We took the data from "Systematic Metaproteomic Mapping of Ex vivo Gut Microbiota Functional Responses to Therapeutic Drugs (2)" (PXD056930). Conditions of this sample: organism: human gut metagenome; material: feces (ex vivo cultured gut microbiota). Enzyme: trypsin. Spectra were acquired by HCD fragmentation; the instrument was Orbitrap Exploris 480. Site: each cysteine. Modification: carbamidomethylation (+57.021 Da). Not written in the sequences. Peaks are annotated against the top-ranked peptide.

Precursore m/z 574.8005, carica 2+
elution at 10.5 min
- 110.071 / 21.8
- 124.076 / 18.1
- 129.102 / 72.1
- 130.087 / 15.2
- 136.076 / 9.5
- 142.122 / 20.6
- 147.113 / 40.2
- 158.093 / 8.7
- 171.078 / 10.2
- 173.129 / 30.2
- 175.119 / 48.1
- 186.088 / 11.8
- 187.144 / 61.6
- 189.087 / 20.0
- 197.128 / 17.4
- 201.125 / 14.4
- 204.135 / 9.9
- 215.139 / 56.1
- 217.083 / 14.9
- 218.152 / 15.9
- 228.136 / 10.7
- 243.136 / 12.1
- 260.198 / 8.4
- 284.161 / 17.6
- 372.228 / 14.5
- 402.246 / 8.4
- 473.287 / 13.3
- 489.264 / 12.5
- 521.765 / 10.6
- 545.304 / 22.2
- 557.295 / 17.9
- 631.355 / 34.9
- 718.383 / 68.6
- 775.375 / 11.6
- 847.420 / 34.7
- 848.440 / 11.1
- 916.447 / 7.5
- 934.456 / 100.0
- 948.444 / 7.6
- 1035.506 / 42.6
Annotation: 175.119 y1 +R | 402.246 y4 +AGV | 473.287 y5 +A | 631.355 y7 +GT | 718.383 y8 +S | 847.420 y9 +E | 934.456 y10 +S | 1035.506 y11 +T | 215.139 b2 +IT | 158.093 y1-NH3 | 916.447 y10-H2O | 197.128 b2-H2O | 284.161 b3-H2O | 187.144 a2 | 171.078 internal-TS-H2O | 189.087 internal-TS | 217.083 internal-SE | 228.136 internal-AGV
Interpretation: ITSESGTAAGVR
ID confidence: firm, 99%
Runners-up: n/a
Modifications: none
Precursor mass error: +2.7 ppm
Intensity explained: 58%
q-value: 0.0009
Precursor neutral mass: 1147.586 Da